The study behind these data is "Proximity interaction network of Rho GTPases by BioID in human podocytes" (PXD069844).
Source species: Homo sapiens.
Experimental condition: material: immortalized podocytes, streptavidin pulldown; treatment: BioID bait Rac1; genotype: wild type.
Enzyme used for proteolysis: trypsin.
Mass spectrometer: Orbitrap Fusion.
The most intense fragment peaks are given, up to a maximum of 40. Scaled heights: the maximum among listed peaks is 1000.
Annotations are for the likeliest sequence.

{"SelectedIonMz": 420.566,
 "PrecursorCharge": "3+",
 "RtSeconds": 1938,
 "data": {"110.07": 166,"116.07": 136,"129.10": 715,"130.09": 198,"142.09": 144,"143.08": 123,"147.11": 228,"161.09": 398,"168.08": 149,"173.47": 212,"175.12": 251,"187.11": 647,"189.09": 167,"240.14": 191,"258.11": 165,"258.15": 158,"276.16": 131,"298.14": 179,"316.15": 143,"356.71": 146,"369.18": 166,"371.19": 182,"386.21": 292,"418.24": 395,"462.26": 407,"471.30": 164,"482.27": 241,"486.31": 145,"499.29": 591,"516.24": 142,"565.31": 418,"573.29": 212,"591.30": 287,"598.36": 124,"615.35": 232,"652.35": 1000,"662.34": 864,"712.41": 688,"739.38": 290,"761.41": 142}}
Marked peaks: {"y1-H2O": 129.10, "y1-NH3": 130.09, "y1": 147.11, "b2-NH3": 240.14, "y2-H2O": 258.15, "y2": 276.16, "b3-NH3": 369.18, "QEI internal": 371.19, "b3": 386.21, "y3": 462.26, "a4": 471.30, "b4-NH3": 482.27, "b4": 499.29, "AEK[Carboxymethyl]E internal": 516.24, "y4-H2O": 573.29, "y4": 591.30, "b5": 598.36, "y5": 662.34, "y6": 761.41}
Candidate peptides: {"KQEIVAEK[Carboxymethyl]EK": "more likely than not"}
Neutral mass: 1258.676 Da